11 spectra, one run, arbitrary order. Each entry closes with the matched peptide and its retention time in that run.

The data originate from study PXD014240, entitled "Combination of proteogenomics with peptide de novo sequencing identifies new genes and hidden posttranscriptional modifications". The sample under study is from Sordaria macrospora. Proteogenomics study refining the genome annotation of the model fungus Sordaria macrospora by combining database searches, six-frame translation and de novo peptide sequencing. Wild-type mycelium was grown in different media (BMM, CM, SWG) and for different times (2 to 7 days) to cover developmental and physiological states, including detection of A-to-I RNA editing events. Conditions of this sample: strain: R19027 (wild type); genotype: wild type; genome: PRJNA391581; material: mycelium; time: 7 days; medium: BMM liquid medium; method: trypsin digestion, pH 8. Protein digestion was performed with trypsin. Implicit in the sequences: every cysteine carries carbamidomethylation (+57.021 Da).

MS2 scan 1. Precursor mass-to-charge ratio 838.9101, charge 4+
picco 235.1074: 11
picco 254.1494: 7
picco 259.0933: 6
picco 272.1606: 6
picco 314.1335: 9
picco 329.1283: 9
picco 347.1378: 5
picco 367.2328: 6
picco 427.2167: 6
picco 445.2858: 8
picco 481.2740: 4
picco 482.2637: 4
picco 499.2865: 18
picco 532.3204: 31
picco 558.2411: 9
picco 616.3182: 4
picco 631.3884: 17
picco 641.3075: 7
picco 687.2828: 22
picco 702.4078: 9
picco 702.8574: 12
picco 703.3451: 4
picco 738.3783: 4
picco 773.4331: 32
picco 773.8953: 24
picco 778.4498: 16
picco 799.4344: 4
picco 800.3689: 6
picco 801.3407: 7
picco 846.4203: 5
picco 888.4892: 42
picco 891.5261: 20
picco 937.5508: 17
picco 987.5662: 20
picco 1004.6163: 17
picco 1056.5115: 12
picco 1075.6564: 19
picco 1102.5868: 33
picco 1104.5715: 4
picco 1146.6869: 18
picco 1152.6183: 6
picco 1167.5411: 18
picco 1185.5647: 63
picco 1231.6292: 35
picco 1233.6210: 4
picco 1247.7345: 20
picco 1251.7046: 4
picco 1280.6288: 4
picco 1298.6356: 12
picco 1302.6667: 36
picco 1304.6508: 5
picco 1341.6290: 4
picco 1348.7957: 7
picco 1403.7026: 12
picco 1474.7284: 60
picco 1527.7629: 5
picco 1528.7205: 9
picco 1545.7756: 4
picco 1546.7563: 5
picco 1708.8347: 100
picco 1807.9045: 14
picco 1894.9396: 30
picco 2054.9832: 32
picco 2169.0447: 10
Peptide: LASINPTTEEEICSVYAATAEDVDAAVSAARK
P(correct): 0.99
Peak labels: 445.2858 y4; 532.3204 y5; 631.3884 y6; 888.4892 y9; 987.5662 y10; 1102.5868 y11; 1231.6292 y12; 616.3182 y12++; 1302.6667 y13; 1403.7026 y14; 1474.7284 y15; 1545.7756 y16; 1708.8347 y17; 1807.9045 y18; 1894.9396 y19; 2054.9832 y20; 272.1606 b3; 499.2865 b5; 1056.5115 b10; 1185.5647 b11; 1298.6356 b12; 1527.7629 y16-H2O; 846.4203 y17-NH3++; 254.1494 b3-H2O; 367.2328 b4-H2O; 481.2740 b5-H2O; 482.2637 b5-NH3; 1167.5411 b11-H2O; 1280.6288 b12-H2O; 235.1074 int. YA; 259.0933 int. EE; 329.1283 int. CSV-H2O; 347.1378 int. CSV; 558.2411 int. PTTEE; 687.2828 int. PTTEEE
Recorded at 89.1 min

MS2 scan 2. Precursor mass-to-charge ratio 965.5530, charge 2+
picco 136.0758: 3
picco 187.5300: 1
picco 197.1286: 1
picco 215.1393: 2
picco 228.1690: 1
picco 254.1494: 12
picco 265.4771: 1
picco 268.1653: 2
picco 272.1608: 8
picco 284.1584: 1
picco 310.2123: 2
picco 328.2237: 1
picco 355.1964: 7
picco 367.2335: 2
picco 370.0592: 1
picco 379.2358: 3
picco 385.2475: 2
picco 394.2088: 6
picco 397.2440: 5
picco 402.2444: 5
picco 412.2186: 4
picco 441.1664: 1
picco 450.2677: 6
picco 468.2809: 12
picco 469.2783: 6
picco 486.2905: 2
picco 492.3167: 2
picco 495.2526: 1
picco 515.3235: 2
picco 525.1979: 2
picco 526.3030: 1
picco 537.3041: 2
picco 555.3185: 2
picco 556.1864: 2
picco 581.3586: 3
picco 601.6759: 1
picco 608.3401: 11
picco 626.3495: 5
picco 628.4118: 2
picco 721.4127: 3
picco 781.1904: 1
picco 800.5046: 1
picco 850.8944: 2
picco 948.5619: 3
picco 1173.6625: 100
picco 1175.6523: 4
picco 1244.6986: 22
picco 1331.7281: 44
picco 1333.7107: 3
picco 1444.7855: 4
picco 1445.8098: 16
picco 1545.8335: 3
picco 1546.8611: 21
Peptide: ASLLTLSAPEFTALIGGLR
P(correct): 0.99
Peak labels: 402.2444 y4; 515.3235 y5; 628.4118 y6; 800.5046 y8; 1173.6625 y11; 1244.6986 y12; 1331.7281 y13; 272.1608 b3; 385.2475 b4; 486.2905 b5; 254.1494 b3-H2O; 367.2335 b4-H2O; 468.2809 b5-H2O; 581.3586 b6-H2O; 197.1286 int. LT-H2O; 215.1393 int. LT; 310.2123 int. LLT-H2O; 328.2237 int. LLT
Recorded at 110.4 min

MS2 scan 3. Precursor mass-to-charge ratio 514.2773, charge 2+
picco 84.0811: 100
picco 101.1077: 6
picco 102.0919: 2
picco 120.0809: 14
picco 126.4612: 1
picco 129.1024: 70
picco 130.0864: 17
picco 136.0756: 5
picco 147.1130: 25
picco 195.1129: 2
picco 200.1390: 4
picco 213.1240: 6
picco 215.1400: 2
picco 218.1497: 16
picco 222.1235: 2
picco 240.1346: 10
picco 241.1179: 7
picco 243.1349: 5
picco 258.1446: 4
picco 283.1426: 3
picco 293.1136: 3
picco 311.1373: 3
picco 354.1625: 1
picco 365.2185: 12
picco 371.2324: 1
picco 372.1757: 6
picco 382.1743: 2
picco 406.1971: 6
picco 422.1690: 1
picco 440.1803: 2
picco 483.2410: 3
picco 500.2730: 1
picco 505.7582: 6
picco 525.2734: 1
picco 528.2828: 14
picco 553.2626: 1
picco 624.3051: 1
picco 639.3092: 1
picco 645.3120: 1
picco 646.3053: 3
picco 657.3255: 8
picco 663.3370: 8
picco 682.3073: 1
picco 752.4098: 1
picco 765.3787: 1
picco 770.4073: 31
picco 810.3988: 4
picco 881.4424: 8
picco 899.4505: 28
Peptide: KELEYFAK
P(correct): 0.99
Peak labels: 147.1130 y1; 218.1497 y2; 365.2185 y3; 528.2828 y4; 657.3255 y5; 770.4073 y6; 899.4505 y7; 258.1446 b2; 371.2324 b3; 500.2730 b4; 663.3370 b5; 810.3988 b6; 881.4424 b7; 129.1024 y1-H2O; 130.0864 y1-NH3; 200.1390 y2-H2O; 639.3092 y5-H2O; 240.1346 b2-H2O; 241.1179 b2-NH3; 483.2410 b4-NH3; 646.3053 b5-NH3; 101.1077 a1; 505.7582 precursor-NH3++; 215.1400 int. EL-CO; 243.1349 int. EL; 283.1426 int. YF-CO; 293.1136 int. EY; 311.1373 int. YF; 372.1757 int. ELE; 382.1743 int. YFA; 406.1971 int. LEY; 422.1690 int. EYF-H2O; 440.1803 int. EYF; 553.2626 int. LEYF; 84.0811 imm(K-NH3); 120.0809 imm(F); 136.0756 imm(Y)
Recorded at 17.1 min

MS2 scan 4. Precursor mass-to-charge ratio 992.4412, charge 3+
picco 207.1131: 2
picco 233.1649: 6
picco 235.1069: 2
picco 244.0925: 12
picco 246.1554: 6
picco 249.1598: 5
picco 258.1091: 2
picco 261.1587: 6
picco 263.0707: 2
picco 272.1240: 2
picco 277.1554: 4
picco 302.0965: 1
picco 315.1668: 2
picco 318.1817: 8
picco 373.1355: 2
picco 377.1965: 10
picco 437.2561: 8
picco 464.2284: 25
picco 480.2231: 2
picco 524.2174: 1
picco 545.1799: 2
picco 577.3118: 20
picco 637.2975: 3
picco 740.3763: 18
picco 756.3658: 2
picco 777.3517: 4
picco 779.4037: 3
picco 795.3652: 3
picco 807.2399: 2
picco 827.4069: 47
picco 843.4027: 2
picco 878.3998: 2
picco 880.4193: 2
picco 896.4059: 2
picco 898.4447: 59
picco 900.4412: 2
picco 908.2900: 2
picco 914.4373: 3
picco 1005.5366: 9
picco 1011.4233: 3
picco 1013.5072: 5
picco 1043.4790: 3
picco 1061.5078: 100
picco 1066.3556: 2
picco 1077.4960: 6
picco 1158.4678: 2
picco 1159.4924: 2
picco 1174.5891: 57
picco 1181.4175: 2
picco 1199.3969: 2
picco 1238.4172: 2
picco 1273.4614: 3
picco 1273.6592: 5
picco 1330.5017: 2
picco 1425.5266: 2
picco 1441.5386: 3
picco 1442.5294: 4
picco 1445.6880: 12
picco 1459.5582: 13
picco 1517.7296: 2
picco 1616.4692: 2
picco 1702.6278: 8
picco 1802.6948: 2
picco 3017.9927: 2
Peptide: IFGFGDGTTDM(+15.99)DGEAGDVLYASYLSMAR
P(correct): 0.99
Peak labels: 246.1554 y2; 377.1965 y3; 464.2284 y4; 577.3118 y5; 740.3763 y6; 827.4069 y7; 898.4447 y8; 1061.5078 y9; 1174.5891 y10; 1273.6592 y11; 1445.6880 y13; 261.1587 b2; 318.1817 b3; 637.2975 b6; 795.3652 b8; 896.4059 b9; 1158.4678 b11; 1459.5582 b14; 1702.6278 b17; 843.4027 y16-NH3++; 777.3517 b8-H2O; 878.3998 b9-H2O; 1441.5386 b14-H2O; 233.1649 a2; 207.1131 int. YA-CO; 235.1069 int. YA; 244.0925 int. AGD; 249.1598 int. LY-CO; 258.1091 int. GEA; 263.0707 int. DM(+15.99); 272.1240 int. GDV; 277.1554 int. LY; 302.0965 int. DGE; 373.1355 int. DGEA; 1442.5294 b14-H2O M+1
Recorded at 104.3 min

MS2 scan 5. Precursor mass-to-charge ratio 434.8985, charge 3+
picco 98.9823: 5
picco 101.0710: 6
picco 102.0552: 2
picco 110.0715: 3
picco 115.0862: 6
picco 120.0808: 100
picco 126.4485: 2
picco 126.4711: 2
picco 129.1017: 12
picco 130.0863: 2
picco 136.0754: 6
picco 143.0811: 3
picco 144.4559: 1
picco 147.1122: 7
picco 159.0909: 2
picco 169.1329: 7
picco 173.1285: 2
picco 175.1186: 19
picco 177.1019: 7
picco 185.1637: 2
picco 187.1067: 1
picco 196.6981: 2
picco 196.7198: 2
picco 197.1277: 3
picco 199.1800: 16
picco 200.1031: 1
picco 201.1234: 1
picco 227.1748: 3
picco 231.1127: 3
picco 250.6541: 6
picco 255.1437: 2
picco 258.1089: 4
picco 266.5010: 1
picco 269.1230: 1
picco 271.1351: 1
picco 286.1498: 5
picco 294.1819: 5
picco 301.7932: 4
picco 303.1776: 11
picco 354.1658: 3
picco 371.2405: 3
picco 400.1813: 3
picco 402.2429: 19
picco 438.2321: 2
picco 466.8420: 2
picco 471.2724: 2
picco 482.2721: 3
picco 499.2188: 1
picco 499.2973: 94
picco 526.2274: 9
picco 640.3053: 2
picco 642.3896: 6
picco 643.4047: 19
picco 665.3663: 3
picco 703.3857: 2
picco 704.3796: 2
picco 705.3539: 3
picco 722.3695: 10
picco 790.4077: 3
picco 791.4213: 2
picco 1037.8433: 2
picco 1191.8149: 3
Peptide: AAQELSGFPVQR
P(correct): 0.99
Peak labels: 175.1186 y1; 303.1776 y2; 402.2429 y3; 499.2973 y4; 703.3857 y6; 143.0811 b2; 400.1813 b4; 286.1498 y2-NH3; 482.2721 y4-NH3; 115.0862 a2; 169.1329 int. PV-CO; 173.1285 int. LS-CO; 197.1277 int. PV; 200.1031 int. AQ; 201.1234 int. LS; 258.1089 int. QE; 101.0710 imm(Q); 102.0552 imm(E); 120.0808 imm(F)
Recorded at 40.4 min

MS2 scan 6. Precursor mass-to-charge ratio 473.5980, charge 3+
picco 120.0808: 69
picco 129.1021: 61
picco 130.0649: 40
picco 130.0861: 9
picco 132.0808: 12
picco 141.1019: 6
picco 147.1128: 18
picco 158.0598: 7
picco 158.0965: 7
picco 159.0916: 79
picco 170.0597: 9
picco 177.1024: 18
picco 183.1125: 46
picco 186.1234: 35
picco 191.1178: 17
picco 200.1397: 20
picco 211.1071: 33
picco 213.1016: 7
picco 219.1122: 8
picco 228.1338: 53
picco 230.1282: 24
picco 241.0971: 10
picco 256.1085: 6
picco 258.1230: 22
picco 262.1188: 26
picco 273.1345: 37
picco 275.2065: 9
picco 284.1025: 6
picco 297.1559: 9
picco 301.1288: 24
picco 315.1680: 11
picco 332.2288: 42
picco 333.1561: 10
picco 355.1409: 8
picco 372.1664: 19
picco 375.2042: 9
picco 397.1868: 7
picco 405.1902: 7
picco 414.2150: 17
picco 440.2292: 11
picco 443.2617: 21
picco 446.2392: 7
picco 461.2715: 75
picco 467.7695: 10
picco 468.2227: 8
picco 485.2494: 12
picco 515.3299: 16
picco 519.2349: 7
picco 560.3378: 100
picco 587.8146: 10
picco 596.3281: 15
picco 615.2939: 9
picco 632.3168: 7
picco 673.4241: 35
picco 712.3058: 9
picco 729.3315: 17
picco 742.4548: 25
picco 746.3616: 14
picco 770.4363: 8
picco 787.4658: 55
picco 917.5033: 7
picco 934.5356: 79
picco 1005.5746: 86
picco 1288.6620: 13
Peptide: LNWAFNIVEGKK
P(correct): 0.99
Peak labels: 147.1128 y1; 275.2065 y2; 332.2288 y3; 461.2715 y4; 560.3378 y5; 673.4241 y6; 787.4658 y7; 934.5356 y8; 467.7695 y8++; 1005.5746 y9; 596.3281 y10++; 228.1338 b2; 414.2150 b3; 485.2494 b4; 632.3168 b5; 746.3616 b6; 129.1021 y1-H2O; 130.0861 y1-NH3; 443.2617 y4-H2O; 770.4363 y7-NH3; 917.5033 y8-NH3; 587.8146 y10-NH3++; 1288.6620 y11-NH3; 211.1071 b2-NH3; 397.1868 b3-NH3; 468.2227 b4-NH3; 615.2939 b5-NH3; 729.3315 b6-NH3; 200.1397 a2; 186.1234 int. GK; 191.1178 int. AF-CO; 219.1122 int. AF; 230.1282 int. WA-CO; 258.1230 int. WA; 262.1188 int. FN; 273.1345 int. NW-CO; 297.1559 int. EGK-H2O; 301.1288 int. NW; 315.1680 int. EGK; 333.1561 int. AFN; 372.1664 int. NWA; 375.2042 int. FNI; 405.1902 int. WAF; 446.2392 int. AFNI; 519.2349 int. NWAF; 120.0808 imm(F); 159.0916 imm(W)
Recorded at 55.1 min

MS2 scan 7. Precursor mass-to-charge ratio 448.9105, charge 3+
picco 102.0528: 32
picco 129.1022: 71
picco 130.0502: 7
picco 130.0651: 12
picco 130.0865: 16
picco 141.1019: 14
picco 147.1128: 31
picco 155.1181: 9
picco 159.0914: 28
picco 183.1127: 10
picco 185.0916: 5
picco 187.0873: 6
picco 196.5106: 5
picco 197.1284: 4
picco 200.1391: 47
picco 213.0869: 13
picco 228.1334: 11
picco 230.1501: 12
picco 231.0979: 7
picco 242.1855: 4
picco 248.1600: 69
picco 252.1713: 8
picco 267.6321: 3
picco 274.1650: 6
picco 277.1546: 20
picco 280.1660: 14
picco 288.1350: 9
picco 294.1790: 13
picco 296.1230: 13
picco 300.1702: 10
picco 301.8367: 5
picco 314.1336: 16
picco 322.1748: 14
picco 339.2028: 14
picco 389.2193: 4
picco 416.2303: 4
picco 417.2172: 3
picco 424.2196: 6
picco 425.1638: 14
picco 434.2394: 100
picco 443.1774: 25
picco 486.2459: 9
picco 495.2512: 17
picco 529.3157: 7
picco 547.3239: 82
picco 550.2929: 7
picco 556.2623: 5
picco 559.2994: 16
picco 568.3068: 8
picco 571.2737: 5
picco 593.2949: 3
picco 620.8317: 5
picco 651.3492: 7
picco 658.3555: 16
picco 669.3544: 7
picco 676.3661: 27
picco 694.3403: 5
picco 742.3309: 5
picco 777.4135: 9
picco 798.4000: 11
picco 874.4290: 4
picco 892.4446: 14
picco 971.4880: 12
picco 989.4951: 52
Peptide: NLKPDTEIWTK
P(correct): 0.99
Peak labels: 147.1128 y1; 248.1600 y2; 434.2394 y3; 547.3239 y4; 274.1650 y4++; 676.3661 y5; 777.4135 y6; 892.4446 y7; 989.4951 y8; 495.2512 y8++; 559.2994 y9++; 228.1334 b2; 568.3068 b5; 669.3544 b6; 798.4000 b7; 129.1022 y1-H2O; 130.0865 y1-NH3; 230.1501 y2-H2O; 416.2303 y3-H2O; 417.2172 y3-NH3; 529.3157 y4-H2O; 658.3555 y5-H2O; 874.4290 y7-H2O; 971.4880 y8-H2O; 486.2459 y8-H2O++; 339.2028 b3-NH3; 550.2929 b5-H2O; 651.3492 b6-H2O; 200.1391 a2; 185.0916 int. PD-CO; 213.0869 int. PD; 231.0979 int. TE; 242.1855 int. LK; 288.1350 int. WT; 296.1230 int. PDT-H2O; 300.1702 int. IW; 314.1336 int. PDT; 443.1774 int. PDTE; 556.2623 int. PDTEI; 159.0914 imm(W)
Recorded at 34.7 min

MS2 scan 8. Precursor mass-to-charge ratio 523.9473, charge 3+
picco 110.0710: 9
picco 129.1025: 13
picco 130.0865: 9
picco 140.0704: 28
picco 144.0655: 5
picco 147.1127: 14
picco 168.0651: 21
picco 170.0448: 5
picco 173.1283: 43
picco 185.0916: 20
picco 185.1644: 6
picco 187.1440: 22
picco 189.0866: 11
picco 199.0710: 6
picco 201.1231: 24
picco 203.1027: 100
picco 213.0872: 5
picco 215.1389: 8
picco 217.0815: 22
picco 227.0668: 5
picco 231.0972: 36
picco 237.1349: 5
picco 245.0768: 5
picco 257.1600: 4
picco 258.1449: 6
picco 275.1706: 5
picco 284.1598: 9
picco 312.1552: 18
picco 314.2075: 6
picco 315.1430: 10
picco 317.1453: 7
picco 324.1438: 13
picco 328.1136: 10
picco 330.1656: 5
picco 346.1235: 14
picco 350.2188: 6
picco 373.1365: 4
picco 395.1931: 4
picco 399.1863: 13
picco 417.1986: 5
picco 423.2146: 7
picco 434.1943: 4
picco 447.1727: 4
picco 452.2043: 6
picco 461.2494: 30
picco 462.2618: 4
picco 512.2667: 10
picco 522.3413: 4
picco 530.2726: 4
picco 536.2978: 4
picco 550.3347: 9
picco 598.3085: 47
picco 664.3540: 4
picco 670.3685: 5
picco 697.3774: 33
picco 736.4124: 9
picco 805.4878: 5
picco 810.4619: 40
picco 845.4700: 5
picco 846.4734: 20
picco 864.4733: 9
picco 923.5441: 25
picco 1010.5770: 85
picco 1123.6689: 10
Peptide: TEDTISLLVHWQK
P(correct): 0.99
Peak labels: 147.1127 y1; 275.1706 y2; 461.2494 y3; 598.3085 y4; 697.3774 y5; 810.4619 y6; 923.5441 y7; 1010.5770 y8; 1123.6689 y9; 670.3685 y11++; 231.0972 b2; 346.1235 b3; 447.1727 b4; 129.1025 y1-H2O; 130.0865 y1-NH3; 257.1600 y2-H2O; 258.1449 y2-NH3; 213.0872 b2-H2O; 328.1136 b3-H2O; 203.1027 a2; 173.1283 int. IS-CO; 187.1440 int. TI-CO; 189.0866 int. DT-CO; 199.0710 int. DT-H2O; 201.1231 int. IS; 215.1389 int. TI; 217.0815 int. DT; 227.0668 int. ED-H2O; 237.1349 int. VH; 245.0768 int. ED; 312.1552 int. DTI-H2O; 314.2075 int. ISL; 315.1430 int. WQ; 324.1438 int. HW; 330.1656 int. DTI; 350.2188 int. LVH; 417.1986 int. DTIS; 423.2146 int. VHW; 452.2043 int. HWQ; 536.2978 int. LVHW; 110.0710 imm(H)
Recorded at 63.1 min

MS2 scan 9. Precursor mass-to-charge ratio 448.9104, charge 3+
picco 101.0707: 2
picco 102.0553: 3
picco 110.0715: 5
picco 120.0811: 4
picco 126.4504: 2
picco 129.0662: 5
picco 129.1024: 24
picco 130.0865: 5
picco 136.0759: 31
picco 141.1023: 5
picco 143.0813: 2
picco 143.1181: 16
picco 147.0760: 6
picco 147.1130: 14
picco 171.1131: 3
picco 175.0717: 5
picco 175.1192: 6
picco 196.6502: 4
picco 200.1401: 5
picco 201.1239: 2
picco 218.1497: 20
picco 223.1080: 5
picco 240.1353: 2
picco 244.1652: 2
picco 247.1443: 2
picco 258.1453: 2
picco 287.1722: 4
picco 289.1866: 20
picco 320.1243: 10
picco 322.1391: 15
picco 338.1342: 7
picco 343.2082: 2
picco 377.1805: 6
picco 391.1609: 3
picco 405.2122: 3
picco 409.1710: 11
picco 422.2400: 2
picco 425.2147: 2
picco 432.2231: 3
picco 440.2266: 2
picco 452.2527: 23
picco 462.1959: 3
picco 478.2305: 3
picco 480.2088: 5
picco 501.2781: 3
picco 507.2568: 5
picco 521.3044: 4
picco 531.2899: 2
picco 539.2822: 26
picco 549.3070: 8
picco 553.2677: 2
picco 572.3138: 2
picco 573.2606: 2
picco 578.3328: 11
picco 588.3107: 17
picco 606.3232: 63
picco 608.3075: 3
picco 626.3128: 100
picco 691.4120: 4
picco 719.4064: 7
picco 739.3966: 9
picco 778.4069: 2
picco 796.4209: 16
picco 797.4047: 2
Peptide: KTGYVGISSYAAK
P(correct): 0.99
Peak labels: 147.1130 y1; 218.1497 y2; 289.1866 y3; 452.2527 y4; 539.2822 y5; 626.3128 y6; 739.3966 y7; 796.4209 y8; 287.1722 b3; 549.3070 b5; 606.3232 b6; 719.4064 b7; 129.1024 y1-H2O; 130.0865 y1-NH3; 200.1401 y2-H2O; 201.1239 y2-NH3; 608.3075 y6-H2O; 778.4069 y8-H2O; 432.2231 b4-H2O; 531.2899 b5-H2O; 588.3107 b6-H2O; 521.3044 a5; 578.3328 a6; 691.4120 a7; 143.0813 int. AA; 143.1181 int. GI-CO; 147.0760 int. SS-CO; 171.1131 int. GI; 175.0717 int. SS; 240.1353 int. GIS-H2O; 258.1453 int. GIS; 320.1243 int. SSY-H2O; 322.1391 int. TGY; 338.1342 int. SSY; 377.1805 int. GYVG; 409.1710 int. SSYA; 136.0759 imm(Y)
Recorded at 20.7 min

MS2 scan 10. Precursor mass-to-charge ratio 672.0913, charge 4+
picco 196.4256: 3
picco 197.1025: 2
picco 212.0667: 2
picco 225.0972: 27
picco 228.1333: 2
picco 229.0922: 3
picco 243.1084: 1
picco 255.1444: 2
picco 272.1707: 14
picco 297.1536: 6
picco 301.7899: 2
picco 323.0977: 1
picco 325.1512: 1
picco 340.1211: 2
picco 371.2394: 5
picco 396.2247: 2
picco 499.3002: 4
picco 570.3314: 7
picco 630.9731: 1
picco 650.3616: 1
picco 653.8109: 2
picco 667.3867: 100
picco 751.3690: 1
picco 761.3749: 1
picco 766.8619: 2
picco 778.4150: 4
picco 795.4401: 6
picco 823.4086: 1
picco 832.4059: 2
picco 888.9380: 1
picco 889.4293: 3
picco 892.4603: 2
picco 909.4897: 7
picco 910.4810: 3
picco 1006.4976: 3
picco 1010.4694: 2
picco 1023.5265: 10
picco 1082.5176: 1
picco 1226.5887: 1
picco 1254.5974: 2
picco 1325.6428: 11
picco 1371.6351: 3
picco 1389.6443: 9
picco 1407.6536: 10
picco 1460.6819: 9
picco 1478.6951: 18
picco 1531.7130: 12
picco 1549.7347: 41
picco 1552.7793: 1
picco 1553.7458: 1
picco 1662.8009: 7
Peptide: HSPTATRPSANGETAALNNQPAQVPR
P(correct): 0.99
Peak labels: 272.1707 y2; 371.2394 y3; 499.3002 y4; 570.3314 y5; 667.3867 y6; 795.4401 y7; 909.4897 y8; 1023.5265 y9; 225.0972 b2; 1006.4976 b10; 653.8109 b13++; 1407.6536 b14; 1478.6951 b15; 1549.7347 b16; 1662.8009 b17; 888.9380 b18++; 630.9731 b19+++; 255.1444 y2-NH3; 650.3616 y6-NH3; 778.4150 y7-NH3; 892.4603 y8-NH3; 1389.6443 b14-H2O; 1460.6819 b15-H2O; 1531.7130 b16-H2O; 766.8619 b16-NH3++; 823.4086 b17-NH3++; 197.1025 a2; 228.1333 int. LN; 229.0922 int. NN; 243.1084 int. NQ; 297.1536 int. QPA; 396.2247 int. PAQV
Recorded at 23.8 min

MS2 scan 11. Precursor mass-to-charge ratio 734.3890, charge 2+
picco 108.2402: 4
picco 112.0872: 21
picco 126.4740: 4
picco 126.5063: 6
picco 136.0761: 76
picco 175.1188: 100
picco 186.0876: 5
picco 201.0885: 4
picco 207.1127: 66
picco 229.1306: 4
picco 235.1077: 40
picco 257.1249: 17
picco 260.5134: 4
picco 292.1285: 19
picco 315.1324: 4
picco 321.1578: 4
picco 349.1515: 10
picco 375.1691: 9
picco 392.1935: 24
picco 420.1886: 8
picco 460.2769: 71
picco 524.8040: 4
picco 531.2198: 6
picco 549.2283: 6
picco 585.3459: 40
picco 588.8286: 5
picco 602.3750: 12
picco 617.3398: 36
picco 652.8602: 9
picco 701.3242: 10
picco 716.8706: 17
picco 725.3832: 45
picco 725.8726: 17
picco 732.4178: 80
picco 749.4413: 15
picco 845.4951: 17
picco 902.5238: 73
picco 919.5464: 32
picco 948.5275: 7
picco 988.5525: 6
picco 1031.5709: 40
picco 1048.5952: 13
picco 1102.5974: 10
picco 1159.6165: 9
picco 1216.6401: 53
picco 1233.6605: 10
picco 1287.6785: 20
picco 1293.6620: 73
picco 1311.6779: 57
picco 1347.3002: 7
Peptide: YAGGAEGLFGTLRR
P(correct): 0.99
Peak labels: 175.1188 y1; 602.3750 y5; 749.4413 y6; 919.5464 y8; 460.2769 y8++; 1048.5952 y9; 524.8040 y9++; 588.8286 y11++; 1233.6605 y12; 617.3398 y12++; 652.8602 y13++; 235.1077 b2; 292.1285 b3; 349.1515 b4; 420.1886 b5; 549.2283 b6; 1293.6620 b13; 585.3459 y5-NH3; 732.4178 y6-NH3; 845.4951 y7-NH3; 902.5238 y8-NH3; 1031.5709 y9-NH3; 1102.5974 y10-NH3; 1159.6165 y11-NH3; 1216.6401 y12-NH3; 1287.6785 y13-NH3; 531.2198 b6-H2O; 701.3242 b8-H2O; 207.1127 a2; 321.1578 a4; 392.1935 a5; 725.3832 precursor-H2O++; 725.8726 precursor-NH3++; 186.0876 int. AGG; 201.0885 int. AE; 257.1249 int. AGGA; 315.1324 int. GGAE; 112.0872 imm(R-NH3); 136.0761 imm(Y)
Recorded at 44.9 min